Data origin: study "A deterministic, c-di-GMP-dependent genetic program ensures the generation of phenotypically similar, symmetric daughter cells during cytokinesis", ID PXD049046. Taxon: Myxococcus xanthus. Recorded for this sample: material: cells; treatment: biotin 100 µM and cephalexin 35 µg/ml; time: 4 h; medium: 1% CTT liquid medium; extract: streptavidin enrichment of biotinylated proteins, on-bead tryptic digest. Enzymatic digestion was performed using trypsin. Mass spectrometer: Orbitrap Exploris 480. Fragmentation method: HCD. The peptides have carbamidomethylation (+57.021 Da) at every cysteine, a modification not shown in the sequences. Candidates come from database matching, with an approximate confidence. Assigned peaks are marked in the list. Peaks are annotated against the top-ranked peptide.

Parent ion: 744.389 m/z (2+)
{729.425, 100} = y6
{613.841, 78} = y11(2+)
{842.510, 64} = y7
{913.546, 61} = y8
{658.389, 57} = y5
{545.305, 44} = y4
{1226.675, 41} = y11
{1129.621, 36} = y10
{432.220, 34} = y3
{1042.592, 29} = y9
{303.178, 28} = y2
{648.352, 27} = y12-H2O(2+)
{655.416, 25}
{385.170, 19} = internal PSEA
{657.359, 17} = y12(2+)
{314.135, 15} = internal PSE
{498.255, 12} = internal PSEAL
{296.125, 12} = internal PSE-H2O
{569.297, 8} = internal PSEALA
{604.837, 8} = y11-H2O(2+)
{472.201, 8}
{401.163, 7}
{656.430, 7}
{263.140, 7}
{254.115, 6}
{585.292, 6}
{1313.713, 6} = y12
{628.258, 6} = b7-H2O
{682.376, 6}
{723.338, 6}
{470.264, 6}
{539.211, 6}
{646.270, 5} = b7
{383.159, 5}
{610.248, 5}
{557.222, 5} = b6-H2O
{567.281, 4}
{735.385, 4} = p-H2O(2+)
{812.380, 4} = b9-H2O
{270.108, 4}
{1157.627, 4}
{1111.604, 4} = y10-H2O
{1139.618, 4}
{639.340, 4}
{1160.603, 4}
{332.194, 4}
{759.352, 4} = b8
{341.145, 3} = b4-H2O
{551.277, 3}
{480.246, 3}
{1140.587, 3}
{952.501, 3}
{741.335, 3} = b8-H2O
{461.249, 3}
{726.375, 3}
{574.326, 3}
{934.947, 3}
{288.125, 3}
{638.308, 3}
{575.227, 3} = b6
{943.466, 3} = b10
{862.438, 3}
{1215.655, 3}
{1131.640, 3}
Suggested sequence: SSSPSEALALLEQR [99%]
PTMs: none | Calculated mass: 1486.7627 Da | Intensity explained: 82% | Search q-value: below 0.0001 | Neutral mass: 1486.763 Da